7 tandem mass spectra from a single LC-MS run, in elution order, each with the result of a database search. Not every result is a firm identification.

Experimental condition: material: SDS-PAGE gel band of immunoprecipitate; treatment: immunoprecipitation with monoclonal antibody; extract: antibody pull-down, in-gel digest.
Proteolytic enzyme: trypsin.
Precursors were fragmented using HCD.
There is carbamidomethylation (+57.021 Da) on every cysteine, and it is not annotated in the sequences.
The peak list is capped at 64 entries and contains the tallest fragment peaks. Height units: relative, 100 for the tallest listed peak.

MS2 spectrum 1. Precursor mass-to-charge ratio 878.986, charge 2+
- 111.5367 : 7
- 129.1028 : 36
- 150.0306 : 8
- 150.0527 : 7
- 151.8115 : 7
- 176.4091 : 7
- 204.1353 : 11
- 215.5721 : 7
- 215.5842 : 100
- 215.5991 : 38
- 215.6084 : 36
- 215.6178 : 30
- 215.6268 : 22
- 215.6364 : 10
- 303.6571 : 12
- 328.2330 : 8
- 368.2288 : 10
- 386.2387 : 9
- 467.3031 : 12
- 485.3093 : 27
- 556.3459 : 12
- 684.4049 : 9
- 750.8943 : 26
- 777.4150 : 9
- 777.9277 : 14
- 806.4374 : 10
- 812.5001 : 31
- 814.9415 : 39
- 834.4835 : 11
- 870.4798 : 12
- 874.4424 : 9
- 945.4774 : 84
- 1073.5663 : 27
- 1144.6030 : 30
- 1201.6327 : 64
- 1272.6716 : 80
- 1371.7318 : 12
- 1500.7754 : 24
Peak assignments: 204.1353 [y2 +GK]; 945.4774 [y9]; 1073.5663 [y10 +K]; 1144.6030 [y11 +A]; 1201.6327 [y12 +G]; 1272.6716 [y13 +A]; 1371.7318 [y14 +V]; 1500.7754 [y15 +E]; 750.8943 [y15^2]; 814.9415 [y16^2 +K]; 386.2387 [b3 +KKE]; 485.3093 [b4 +V]; 556.3459 [b5 +A]; 684.4049 [b7 +GA]; 812.5001 [b8 +K]; 129.1028 [y1-H2O]; 806.4374 [y16-NH3^2]; 368.2288 [b3-H2O]; 467.3031 [b4-H2O]; 870.4798 [precursor-NH3^2]
First choice: KKEVAGAKPHITAAEGK with a sodium ion in place of a proton (+21.982 Da); the site is not settled 90%
Measured neutral mass: 1755.957 Da

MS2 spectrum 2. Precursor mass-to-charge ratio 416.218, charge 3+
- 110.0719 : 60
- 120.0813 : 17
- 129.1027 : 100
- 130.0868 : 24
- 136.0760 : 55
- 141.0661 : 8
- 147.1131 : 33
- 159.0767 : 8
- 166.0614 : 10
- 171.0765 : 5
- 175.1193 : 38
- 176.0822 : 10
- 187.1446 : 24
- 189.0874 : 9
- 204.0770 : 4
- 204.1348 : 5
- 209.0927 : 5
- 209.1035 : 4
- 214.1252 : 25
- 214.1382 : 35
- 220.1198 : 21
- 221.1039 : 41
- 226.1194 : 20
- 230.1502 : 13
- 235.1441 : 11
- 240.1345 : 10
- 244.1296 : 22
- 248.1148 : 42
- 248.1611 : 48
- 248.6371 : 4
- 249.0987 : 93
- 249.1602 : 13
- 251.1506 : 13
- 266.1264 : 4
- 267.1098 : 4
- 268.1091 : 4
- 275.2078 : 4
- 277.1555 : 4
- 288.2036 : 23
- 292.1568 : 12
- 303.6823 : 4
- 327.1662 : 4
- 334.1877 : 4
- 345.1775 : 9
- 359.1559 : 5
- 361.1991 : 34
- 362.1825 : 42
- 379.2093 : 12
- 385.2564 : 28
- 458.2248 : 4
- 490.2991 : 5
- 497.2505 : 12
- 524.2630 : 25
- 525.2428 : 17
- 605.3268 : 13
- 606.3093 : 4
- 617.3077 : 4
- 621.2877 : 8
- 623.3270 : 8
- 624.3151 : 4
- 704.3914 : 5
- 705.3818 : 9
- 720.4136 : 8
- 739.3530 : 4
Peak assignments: 147.1131 [y1 +K]; 248.1611 [y2 +T]; 606.3093 [y5 +DKN(deam)]; 705.3818 [y6 +V]; 266.1264 [b2 +QH]; 379.2093 [b3 +L]; 129.1027 [y1-H2O]; 130.0868 [y1-NH3]; 230.1502 [y2-H2O]; 345.1775 [y3-H2O]; 248.1148 [b2-H2O]; 249.0987 [b2-NH3]; 361.1991 [b3-H2O]; 362.1825 [b3-NH3]; 524.2630 [b4-H2O]; 525.2428 [b4-NH3]; 623.3270 [b5-H2O]; 624.3151 [b5-NH3]; 244.1296 [int. DK]; 249.1602 [int. LY-CO]; 251.1506 [int. HL]; 277.1555 [int. LY]; 359.1559 [int. DKN(deam)]; 458.2248 [int. VDKN(deam)]; 110.0719 [Imm-H]; 136.0760 [Imm-Y]
First choice: QHLYVDKN(deam)TK 60%
Measured neutral mass: 1245.632 Da

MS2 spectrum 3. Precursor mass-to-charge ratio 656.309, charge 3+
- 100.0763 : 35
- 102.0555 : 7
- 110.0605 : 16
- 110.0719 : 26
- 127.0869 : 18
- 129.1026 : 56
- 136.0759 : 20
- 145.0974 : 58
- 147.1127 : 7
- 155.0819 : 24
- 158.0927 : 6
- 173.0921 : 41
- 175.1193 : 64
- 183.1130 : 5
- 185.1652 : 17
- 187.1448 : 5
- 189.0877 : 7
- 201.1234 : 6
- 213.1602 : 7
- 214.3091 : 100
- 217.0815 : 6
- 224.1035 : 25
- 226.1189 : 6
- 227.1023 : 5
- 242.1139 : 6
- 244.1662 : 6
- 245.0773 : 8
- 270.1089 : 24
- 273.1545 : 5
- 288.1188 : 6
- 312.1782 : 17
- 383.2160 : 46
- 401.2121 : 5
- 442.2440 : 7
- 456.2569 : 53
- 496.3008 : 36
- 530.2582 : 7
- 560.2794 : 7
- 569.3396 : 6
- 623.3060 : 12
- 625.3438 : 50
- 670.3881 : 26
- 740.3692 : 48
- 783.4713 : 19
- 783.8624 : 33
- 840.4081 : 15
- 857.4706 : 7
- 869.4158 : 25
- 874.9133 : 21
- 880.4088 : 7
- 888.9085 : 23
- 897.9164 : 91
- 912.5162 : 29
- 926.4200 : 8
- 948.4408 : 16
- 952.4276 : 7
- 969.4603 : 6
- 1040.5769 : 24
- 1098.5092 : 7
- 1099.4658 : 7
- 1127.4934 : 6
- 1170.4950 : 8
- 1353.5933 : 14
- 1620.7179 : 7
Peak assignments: 175.1193 [y1 +R]; 312.1782 [y2 +H]; 383.2160 [y3 +A]; 496.3008 [y4 +L]; 625.3438 [y5 +E]; 740.3692 [y6 +D]; 869.4158 [y7 +E]; 1127.4934 [y9 +EE]; 1353.5933 [y11 +PE]; 783.8624 [y13^2 +GR]; 897.9164 [y15^2 +S(fo)L]; 948.4408 [y16^2 +T]; 173.0921 [b2 +AT]; 288.1188 [b3 +S(fo)]; 969.4603 [b9]; 1098.5092 [b10 +E]; 158.0927 [y1-NH3]; 888.9085 [y15-H2O^2]; 155.0819 [b2-H2O]; 270.1089 [b3-H2O]; 145.0974 [a2]; 189.0877 [int. TS(fo)-CO]; 217.0815 [int. TS(fo)]; 227.1023 [int. PE]; 245.0773 [int. ED]; 442.2440 [int. S(fo)LGR]; 102.0555 [Imm-E]; 110.0719 [Imm-H]
First choice: ATS(fo)LGRPEEEEDELAHR 90%
Modifications: formylation on S3
Molecular formula: C80H127N25O33
Bonds covered: 14 of 16
Measured neutral mass: 1965.905 Da

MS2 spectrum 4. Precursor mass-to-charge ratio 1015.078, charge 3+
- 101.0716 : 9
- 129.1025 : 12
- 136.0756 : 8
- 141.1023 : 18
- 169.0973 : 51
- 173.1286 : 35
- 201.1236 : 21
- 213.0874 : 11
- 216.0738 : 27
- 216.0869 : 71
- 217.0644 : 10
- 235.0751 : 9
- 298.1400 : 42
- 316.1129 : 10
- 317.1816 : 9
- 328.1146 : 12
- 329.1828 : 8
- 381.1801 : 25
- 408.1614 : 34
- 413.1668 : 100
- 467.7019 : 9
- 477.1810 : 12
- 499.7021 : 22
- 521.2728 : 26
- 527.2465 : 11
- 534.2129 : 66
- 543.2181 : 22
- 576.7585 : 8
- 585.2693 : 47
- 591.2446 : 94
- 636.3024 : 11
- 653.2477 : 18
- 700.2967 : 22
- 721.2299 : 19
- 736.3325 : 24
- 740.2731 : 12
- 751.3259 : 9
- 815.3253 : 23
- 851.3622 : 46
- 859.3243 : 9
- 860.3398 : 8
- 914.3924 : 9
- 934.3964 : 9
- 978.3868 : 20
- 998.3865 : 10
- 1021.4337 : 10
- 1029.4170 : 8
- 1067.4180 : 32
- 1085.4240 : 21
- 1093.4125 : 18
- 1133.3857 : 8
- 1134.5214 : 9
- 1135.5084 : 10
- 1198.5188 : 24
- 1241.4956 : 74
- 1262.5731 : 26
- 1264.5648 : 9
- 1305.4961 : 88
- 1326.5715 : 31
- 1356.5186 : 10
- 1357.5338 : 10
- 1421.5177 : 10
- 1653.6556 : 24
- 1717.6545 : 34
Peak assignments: 381.1801 [y3 +SM(ox)K]; 585.2693 [y5 +GF]; 700.2967 [y6 +D]; 815.3253 [y7 +D]; 408.1614 [y7^2]; 978.3868 [y8 +Y]; 1093.4125 [y9 +D]; 1305.4961 [y11 +PD]; 653.2477 [y11^2]; 1717.6545 [y15]; 859.3243 [y15^2]; 998.3865 [b8]; 499.7021 [b8^2]; 1085.4240 [b9 +S]; 543.2181 [b9^2]; 1198.5188 [b10 +I]; 1326.5715 [b11 +Q]; 129.1025 [y1-H2O]; 317.1816 [y3-CH4SO]; 521.2728 [y5-CH4SO]; 636.3024 [y6-CH4SO]; 751.3259 [y7-CH4SO]; 914.3924 [y8-CH4SO]; 1029.4170 [y9-CH4SO]; 1241.4956 [y11-CH4SO]; 1356.5186 [y12-CH4SO]; 1653.6556 [y15-CH4SO]; 1067.4180 [b9-H2O]; 534.2129 [b9-H2O^2]; 591.2446 [b10-NH3^2]; 141.1023 [int. PA-CO]; 169.0973 [int. PA]; 173.1286 [int. SI-CO]; 201.1236 [int. SI]; 213.0874 [int. DP]; 217.0644 [int. SM(ox)-H2O]; 235.0751 [int. SM(ox)]; 298.1400 [int. PAE]; 316.1129 [int. AED]; 328.1146 [int. DPD]; 329.1828 [int. SIQ]; 413.1668 [int. PAED]; 721.2299 [int. PDDYDD]; 101.0716 [Imm-Q]; 136.0756 [Imm-Y]
First choice: MEKGEPYM(diox)SIQPAEDPDDYDDGFSM(ox)K 30%; else M(diox)EKGEPYMSIQPAEDPDDYDDGFSM(ox)K 5%
Measured neutral mass: 3042.212 Da

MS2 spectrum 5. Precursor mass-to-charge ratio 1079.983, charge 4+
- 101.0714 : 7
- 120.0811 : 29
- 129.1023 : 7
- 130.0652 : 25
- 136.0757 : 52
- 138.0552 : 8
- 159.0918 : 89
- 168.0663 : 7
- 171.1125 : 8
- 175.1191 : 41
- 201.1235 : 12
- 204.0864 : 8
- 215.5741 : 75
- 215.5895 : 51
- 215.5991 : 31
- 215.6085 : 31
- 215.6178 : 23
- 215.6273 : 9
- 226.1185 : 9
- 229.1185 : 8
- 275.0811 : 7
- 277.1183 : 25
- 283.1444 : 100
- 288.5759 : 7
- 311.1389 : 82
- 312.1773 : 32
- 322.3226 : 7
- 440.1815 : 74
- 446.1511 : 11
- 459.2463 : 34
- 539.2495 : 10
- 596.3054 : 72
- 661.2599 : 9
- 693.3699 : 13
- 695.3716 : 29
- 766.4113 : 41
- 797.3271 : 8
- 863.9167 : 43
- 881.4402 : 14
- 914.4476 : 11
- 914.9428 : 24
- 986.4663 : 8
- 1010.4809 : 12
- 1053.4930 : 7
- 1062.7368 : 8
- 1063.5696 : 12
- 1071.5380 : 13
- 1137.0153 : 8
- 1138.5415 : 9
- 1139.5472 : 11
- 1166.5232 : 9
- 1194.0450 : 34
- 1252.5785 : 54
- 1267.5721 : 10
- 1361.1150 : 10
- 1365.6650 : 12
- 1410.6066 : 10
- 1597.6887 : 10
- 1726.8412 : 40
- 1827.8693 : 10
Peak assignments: 175.1191 [y1 +R]; 312.1773 [y2 +H]; 459.2463 [y3 +F]; 596.3054 [y4 +H]; 695.3716 [y5 +V]; 766.4113 [y6 +A]; 881.4402 [y7 +D]; 1010.4809 [y8 +E]; 1138.5415 [y9 +Q]; 1252.5785 [y10 +N]; 1365.6650 [y11 +L]; 1726.8412 [y14 +PTY]; 863.9167 [y14^2]; 1827.8693 [y15 +T]; 914.4476 [y15^2]; 1137.0153 [y19^2]; 1194.0450 [y21^2 +GG]; 1267.5721 [y22^2 +F]; 311.1389 [b2 +YF]; 440.1815 [b3 +E]; 539.2495 [b4 +V]; 797.3271 [b6 +EE]; 1597.6887 [b13]; 283.1444 [a2]; 171.1125 [int. AV]; 201.1235 [int. EV-CO]; 229.1185 [int. EV]; 275.0811 [int. GGC]; 277.1183 [int. FE]; 101.0714 [Imm-Q]; 120.0811 [Imm-F]; 136.0757 [Imm-Y]; 159.0918 [Imm-W]; 914.9428 [y15^2 13C]; 1139.5472 [y9 13C]
First choice: YFEVEEADGN(deam)KQWWFGGGCDLTPTYLNQEDAVHFHR 60%; else YFEVEEADGNKQ(deam)WWFGGGCDLTPTYLNQEDAVHFHR 15%; else YFEVEEADGNKQWWFGGGCDLTPTYLNQEDAVHFHR via the M+1 peak 10%
Measured neutral mass: 4315.903 Da

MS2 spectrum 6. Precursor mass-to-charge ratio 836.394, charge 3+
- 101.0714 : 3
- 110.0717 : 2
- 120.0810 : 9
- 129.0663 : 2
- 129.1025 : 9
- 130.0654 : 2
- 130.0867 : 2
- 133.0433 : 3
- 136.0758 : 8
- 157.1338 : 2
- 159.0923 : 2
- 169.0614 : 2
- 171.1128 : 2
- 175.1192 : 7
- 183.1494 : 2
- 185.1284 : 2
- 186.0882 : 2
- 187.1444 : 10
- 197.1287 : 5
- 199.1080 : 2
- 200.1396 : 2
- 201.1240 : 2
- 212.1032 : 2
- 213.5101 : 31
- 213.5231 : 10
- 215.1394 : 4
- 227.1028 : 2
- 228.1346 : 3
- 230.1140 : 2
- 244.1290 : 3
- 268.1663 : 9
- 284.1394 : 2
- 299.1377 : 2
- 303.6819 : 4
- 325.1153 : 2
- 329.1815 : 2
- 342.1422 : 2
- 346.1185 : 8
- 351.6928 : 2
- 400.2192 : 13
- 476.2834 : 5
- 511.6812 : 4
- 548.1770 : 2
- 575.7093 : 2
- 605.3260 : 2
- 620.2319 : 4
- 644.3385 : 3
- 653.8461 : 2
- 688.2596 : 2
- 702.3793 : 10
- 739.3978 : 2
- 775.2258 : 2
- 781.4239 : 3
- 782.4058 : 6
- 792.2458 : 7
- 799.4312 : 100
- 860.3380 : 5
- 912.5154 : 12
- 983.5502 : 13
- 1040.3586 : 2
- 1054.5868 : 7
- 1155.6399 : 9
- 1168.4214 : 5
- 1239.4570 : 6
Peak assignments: 175.1192 [y1 +R]; 476.2834 [y4 +SLT]; 605.3260 [y5 +E]; 702.3793 [y6 +P]; 351.6928 [y6^2]; 799.4312 [y7 +P]; 400.2192 [y7^2]; 912.5154 [y8 +I]; 983.5502 [y9 +A]; 1054.5868 [y10 +A]; 1155.6399 [y11 +T]; 186.0882 [b2 +AN]; 346.1185 [b3 +C]; 548.1770 [b5 +SD]; 792.2458 [b7 +N(deam)E]; 1040.3586 [b9 +FT]; 1168.4214 [b10 +Q]; 1239.4570 [b11 +A]; 781.4239 [y7-H2O]; 782.4058 [y7-NH3]; 169.0614 [b2-NH3]; 775.2258 [b7-NH3]; 157.1338 [int. AL-CO]; 185.1284 [int. AL]; 187.1444 [int. LT-CO]; 197.1287 [int. LT-H2O]; 199.1080 [int. PE-CO]; 201.1240 [int. SL]; 212.1032 [int. TQ-H2O]; 215.1394 [int. LT]; 227.1028 [int. PE]; 230.1140 [int. TQ]; 244.1290 [int. TAA]; 101.0714 [Imm-Q]; 120.0810 [Imm-F]; 133.0433 [Imm-C(cam)]
First choice: ANCSDN(deam)EFTQALTAAIPPESLTR 95%
Modifications: deamidation on N6
Molecular formula: C105H167N29O40S
Bonds covered: 16 of 22
Measured neutral mass: 2506.160 Da

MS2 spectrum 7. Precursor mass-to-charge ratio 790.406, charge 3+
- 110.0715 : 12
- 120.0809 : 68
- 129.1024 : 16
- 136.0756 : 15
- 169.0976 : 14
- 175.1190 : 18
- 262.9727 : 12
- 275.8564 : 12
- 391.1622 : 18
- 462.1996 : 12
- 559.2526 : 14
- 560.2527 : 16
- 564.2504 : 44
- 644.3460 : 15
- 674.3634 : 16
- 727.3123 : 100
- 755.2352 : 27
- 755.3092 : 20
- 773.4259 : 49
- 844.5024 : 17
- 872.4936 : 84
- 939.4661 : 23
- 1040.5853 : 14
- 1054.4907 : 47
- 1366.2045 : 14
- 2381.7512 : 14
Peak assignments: 175.1190 [y1 +R]; 564.2504 [y4 +GW(diox)N]; 727.3123 [y5 +Y]; 939.4661 [y7 +LV]; 1054.4907 [y8 +D]; 674.3634 [b5]; 773.4259 [b6 +V]; 872.4936 [b7 +V]; 1040.5853 [b9 +PA]; 844.5024 [a7]; 169.0976 [int. PA]; 391.1622 [int. FQD]; 462.1996 [int. AFQD]; 559.2526 [int. PAFQD]; 120.0809 [Imm-F]; 136.0756 [Imm-Y]
First choice: FRLEQVVPAFQDLVYGW(diox)NR 85%
Modifications: dioxidation on W17
Molecular formula: C110H161N29O30
Bonds covered: 9 of 18
Measured neutral mass: 2368.196 Da